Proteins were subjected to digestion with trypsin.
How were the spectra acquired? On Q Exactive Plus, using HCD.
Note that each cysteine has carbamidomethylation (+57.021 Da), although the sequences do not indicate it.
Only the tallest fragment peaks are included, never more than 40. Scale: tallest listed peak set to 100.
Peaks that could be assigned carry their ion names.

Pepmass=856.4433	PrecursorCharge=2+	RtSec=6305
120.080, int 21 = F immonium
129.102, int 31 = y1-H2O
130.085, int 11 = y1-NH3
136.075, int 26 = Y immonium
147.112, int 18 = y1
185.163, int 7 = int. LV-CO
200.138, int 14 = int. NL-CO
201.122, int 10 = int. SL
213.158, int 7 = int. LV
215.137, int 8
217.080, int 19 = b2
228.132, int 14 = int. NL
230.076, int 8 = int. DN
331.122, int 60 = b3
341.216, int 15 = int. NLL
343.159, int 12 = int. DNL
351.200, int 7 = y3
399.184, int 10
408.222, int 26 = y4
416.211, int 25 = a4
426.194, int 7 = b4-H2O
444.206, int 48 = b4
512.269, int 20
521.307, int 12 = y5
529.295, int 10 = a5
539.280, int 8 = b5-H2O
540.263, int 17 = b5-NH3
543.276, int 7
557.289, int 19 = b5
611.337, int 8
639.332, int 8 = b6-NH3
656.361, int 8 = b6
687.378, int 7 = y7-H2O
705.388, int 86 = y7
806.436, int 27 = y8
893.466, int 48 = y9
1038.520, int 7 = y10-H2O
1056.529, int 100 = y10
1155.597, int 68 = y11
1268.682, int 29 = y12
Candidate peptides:
* TDNLLVYSTPSLGGFK: 90%
Modifications: none
Intensity explained: 94%
Bond coverage: 12 of 15
Observed mass: 1710.872 Da